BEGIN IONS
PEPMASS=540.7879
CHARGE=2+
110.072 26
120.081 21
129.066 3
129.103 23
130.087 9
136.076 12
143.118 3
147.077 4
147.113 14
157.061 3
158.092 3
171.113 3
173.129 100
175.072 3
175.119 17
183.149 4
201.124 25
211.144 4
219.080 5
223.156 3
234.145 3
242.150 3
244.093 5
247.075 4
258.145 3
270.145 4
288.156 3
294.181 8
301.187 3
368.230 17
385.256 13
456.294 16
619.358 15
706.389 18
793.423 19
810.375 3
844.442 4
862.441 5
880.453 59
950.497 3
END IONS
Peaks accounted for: 175.119 y1, 385.256 y3, 456.294 y4, 619.358 y5, 706.389 y6, 793.423 y7, 880.453 y8, 201.124 b2, 288.156 b3, 158.092 y1-17, 368.230 y3-17, 862.441 y8-18, 270.145 b3-18, 173.129 a2, 147.077 SS-28 internal, 157.061 SS-18 internal, 175.072 SS internal, 183.149 PL-28 internal, 211.144 PL internal, 136.076 imm. Y
Match: SLSSSYAPLR (very high)
Modified residues: none | Elemental formula: C47H77N13O16 | Theoretical neutral mass: 1079.5611 Da | Explained intensity: 70% | Bond coverage: 7 of 9 | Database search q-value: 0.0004 | Neutral mass: 1079.561 Da | Stretches of unproven order: S1-L2, P8-L9

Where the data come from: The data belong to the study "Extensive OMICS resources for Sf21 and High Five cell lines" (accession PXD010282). Species listed for the study: Spodoptera frugiperda and Trichoplusia ni. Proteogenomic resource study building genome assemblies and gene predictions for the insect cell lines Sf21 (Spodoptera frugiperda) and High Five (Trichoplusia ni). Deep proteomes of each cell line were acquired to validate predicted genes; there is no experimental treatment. Recorded for this sample: strain: Sf21; material: cells; extract: tryptic peptides, high pH reversed-phase prefractionated; method: MaxQuant Andromeda peak list, HCD FTMS. Proteins were subjected to digestion with trypsin. Where isotope peaks gave a fragment's charge, it was converted to its singly charged m/z.